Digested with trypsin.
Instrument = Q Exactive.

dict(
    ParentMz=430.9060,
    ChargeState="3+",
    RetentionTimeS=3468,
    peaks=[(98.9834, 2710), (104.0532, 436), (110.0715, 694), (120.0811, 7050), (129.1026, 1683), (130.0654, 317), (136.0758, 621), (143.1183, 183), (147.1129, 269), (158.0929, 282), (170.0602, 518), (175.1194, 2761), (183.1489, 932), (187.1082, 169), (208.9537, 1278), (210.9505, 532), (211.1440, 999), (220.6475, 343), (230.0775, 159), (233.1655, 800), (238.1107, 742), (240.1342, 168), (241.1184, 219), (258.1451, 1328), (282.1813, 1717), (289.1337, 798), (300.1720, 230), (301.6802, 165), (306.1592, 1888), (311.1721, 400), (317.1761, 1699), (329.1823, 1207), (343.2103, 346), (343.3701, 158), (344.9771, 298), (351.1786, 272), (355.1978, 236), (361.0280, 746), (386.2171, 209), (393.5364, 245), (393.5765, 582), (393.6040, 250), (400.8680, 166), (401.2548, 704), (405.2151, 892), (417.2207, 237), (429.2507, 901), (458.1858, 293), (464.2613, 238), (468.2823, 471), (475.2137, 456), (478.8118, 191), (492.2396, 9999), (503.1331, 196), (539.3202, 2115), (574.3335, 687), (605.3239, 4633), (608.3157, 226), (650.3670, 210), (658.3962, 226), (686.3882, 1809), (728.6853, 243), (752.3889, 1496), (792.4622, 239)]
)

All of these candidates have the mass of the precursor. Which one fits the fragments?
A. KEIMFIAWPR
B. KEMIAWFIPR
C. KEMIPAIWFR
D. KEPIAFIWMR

Selected: D, KEPIAFIWMR. Series b and y, matched ions: 2 for A, 2 for B, 2 for C and 10 for D.

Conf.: secure, 99%
Fragment ions: 104.0532 immonium M; 120.0811 immonium F; 158.0929 y1-NH3; 175.1194 y1; 183.1489 internal PI-CO; 211.1440 internal PI; 238.1107 y3-NH3++; 240.1342 b2-H2O; 241.1184 b2-NH3; 258.1451 b2; 282.1813 internal PIA; 289.1337 y2-NH3; 300.1720 internal IW; 306.1592 y2; 355.1978 b3; 429.2507 internal PIAF; 468.2823 b4; 475.2137 y3-NH3; 492.2396 y3; 539.3202 b5; 605.3239 y4; 658.3962 a6; 686.3882 b6; 752.3889 y5